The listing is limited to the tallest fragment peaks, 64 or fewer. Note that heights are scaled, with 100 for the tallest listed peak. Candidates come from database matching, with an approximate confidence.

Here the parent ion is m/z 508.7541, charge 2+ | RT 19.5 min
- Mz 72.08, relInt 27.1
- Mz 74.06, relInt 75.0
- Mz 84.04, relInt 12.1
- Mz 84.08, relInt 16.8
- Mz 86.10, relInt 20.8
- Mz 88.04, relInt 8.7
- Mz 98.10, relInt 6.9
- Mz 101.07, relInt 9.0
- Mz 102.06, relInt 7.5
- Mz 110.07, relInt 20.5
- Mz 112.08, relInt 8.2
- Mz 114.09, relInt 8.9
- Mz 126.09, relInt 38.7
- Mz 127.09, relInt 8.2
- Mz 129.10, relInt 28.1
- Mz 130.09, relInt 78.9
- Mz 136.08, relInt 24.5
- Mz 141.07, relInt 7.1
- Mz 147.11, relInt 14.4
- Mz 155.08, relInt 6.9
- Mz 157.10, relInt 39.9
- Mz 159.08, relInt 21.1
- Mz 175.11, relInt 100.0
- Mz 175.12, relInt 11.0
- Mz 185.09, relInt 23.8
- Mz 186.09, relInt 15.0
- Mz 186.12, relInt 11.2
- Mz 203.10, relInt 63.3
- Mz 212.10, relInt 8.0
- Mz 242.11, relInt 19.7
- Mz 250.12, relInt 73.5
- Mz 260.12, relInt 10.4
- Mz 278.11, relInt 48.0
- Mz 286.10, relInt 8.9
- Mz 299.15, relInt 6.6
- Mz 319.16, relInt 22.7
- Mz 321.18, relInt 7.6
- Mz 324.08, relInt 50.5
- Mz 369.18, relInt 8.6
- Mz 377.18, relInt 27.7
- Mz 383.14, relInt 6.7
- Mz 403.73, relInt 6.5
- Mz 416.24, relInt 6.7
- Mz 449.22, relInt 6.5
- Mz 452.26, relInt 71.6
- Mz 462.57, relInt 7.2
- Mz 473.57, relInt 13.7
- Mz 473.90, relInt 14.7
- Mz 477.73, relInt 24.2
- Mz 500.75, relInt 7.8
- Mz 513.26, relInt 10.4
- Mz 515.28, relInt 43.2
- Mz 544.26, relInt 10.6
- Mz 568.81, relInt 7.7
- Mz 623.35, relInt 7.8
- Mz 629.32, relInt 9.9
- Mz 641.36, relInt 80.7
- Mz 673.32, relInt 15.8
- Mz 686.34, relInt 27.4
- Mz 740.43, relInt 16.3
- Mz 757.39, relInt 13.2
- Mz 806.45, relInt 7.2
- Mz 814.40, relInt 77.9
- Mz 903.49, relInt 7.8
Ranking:
1. TTGAGNPVGDK - 0.99
Modified residues: none
Formula: C41H69N13O17
Explained intensity: 50%
Taxon: Homo sapiens
Precursor neutral mass: 1015.494 Da
Assigned peaks:
Imm-V: 72.08
a1: 74.06
Imm-K-NH3: 84.08
Imm-D: 88.04
y1-H2O: 129.10
y1-NH3: 130.09
TG-H2O internal: 141.07
y1: 147.11
VG internal: 157.10
TG internal: 159.08
a2: 175.11
b2-H2O: 185.09
GAG internal: 186.09
b2: 203.10
NP internal: 212.10
b3-H2O: 242.11
b3: 260.12
y3: 319.16
PVGD internal: 369.18
y5: 515.28
y6: 629.32
y7: 686.34
y8: 757.39
y9: 814.40

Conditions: Source species: Homo sapiens. Experimental condition: strain: K562; treatment: none (nuclear proteome); extract: nuclear extract, FASP digest; method: label-free, UPS2 spike-in. Which fragmentation method? HCD.